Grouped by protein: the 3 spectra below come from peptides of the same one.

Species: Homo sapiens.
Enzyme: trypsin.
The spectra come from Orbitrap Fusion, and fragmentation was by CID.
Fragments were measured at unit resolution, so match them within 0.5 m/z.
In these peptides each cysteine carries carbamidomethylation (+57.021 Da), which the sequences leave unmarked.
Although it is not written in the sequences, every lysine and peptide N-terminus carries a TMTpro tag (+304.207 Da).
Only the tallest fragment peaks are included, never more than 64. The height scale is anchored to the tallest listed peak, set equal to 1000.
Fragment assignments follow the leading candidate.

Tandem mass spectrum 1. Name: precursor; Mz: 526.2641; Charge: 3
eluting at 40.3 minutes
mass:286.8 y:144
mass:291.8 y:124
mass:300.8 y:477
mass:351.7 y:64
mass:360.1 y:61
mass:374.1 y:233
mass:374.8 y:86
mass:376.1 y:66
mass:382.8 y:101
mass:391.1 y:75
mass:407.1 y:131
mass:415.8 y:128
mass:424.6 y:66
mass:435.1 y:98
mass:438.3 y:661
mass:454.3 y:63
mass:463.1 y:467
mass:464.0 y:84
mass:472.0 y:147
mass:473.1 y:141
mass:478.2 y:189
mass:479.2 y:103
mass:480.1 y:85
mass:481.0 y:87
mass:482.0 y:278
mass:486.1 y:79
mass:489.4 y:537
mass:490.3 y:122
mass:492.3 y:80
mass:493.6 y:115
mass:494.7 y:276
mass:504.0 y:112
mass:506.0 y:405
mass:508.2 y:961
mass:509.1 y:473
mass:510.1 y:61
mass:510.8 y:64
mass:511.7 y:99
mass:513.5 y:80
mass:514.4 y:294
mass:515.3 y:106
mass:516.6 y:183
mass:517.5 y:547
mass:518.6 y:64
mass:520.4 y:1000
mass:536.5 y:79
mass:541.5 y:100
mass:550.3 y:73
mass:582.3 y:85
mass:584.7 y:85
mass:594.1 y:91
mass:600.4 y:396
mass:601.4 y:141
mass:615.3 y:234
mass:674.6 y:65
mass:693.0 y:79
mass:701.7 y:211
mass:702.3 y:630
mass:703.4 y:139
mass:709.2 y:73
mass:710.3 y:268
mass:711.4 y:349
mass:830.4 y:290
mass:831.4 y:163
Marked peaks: 391.1 [y3 +SER], 478.2 [y4 +S], 615.3 [y5 +H], 702.3 [y6 +S], 351.7 [y6++], 830.4 [y7 +Q], 415.8 [y7++], 489.4 [y8++ +F], 376.1 [b1 +A], 600.4 [b3 +SH], 300.8 [b3++], 438.3 [b5++ +FQ], 482.0 [b6++ +S], 550.3 [b7++ +H], 594.1 [b8++ +S], 541.5 [b7-H2O++], 693.0 [b10-H2O++], 520.4 [p-H2O+++], 703.4 [y6 isotope], 831.4 [y7 isotope]
Likeliest peptide: ASHFQSHSSER 99%

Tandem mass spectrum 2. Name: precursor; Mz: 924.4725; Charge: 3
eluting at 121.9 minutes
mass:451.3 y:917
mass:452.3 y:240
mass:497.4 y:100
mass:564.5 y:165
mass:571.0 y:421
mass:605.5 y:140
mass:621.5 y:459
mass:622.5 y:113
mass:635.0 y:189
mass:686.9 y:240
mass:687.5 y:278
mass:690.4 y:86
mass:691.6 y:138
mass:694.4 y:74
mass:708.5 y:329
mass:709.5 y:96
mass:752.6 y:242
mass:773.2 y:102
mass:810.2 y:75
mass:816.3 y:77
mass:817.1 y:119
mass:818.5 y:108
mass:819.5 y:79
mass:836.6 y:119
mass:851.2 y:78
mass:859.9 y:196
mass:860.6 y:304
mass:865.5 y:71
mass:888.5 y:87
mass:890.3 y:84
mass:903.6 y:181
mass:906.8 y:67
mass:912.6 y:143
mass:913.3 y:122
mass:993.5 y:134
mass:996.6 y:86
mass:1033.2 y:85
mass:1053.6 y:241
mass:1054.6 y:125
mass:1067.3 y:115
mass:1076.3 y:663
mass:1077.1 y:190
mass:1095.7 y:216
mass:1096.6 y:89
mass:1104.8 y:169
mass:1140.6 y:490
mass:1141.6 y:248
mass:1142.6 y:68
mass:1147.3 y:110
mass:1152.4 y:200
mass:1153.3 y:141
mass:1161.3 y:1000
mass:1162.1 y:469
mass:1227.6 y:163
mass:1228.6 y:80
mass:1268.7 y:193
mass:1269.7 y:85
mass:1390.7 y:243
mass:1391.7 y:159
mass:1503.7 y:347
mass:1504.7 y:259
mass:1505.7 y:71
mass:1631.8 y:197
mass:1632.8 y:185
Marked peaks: 451.3 [y1 +K], 564.5 [y2 +I], 621.5 [y3 +G], 708.5 [y4 +S], 836.6 [y5 +Q], 996.6 [y6 +C], 1053.6 [y7 +G], 1268.7 [y9 +QS], 635.0 [y9++], 691.6 [y10++ +I], 773.2 [y11++ +Y], 890.3 [y13++ +FS], 694.4 [b4], 865.5 [b6 +GN], 993.5 [b7 +Q], 497.4 [b7++], 1227.6 [b9 +FS], 1390.7 [b10 +Y], 1503.7 [b11 +I], 752.6 [b11++], 859.9 [b13++ +QS], 888.5 [b14++ +G], 1076.3 [b17++ +CQS], 1104.8 [b18++ +G], 1161.3 [b19++ +I], 690.4 [y4-H2O], 818.5 [y5-H2O], 686.9 [b10-H2O++], 851.2 [b13-H2O++], 1095.7 [b18-H2O++], 571.0 [y8++ or b8++], 1140.6 [y8 or b8], 1631.8 [b12 or y12], 622.5 [y3 isotope], 709.5 [y4 isotope], 1054.6 [y7 isotope], 1228.6 [b9 isotope], 1269.7 [y9 isotope], 1391.7 [b10 isotope], 1504.7 [b11 isotope]
Likeliest peptide: FGGQGNQFSYIQSGCQSGIK 99%

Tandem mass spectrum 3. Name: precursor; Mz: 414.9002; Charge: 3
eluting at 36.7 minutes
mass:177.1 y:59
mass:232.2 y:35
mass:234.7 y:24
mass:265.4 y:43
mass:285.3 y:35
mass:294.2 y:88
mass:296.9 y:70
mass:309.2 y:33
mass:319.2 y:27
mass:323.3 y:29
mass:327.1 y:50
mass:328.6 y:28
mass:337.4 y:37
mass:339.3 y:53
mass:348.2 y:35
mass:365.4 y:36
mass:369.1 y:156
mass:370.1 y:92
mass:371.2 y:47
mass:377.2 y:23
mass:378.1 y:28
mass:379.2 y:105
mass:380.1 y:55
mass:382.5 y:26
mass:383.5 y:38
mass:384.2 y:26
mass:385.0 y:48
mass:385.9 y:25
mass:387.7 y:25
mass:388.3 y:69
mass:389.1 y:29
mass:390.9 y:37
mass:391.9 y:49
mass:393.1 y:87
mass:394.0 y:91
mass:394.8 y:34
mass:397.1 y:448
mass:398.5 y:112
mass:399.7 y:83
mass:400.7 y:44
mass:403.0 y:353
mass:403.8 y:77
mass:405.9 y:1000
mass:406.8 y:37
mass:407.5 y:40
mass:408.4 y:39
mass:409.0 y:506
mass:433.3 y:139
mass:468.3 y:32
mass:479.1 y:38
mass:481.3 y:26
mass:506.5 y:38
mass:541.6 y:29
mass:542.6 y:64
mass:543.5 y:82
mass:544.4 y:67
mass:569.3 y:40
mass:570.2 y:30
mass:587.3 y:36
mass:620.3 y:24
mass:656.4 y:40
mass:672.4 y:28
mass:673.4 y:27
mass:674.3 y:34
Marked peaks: 232.2 [y2 +GR], 369.1 [y3 +H], 468.3 [y4 +V], 405.9 [y8++], 433.3 [b1 +Q], 587.3 [b3 +PG], 294.2 [b3++], 674.3 [b4 +S], 379.2 [b5-H2O++], 409.0 [p-H2O+++]
Likeliest peptide: QPGSTVHGR 99%

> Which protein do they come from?
Filaggrin-2 (FLG2, Q5D862).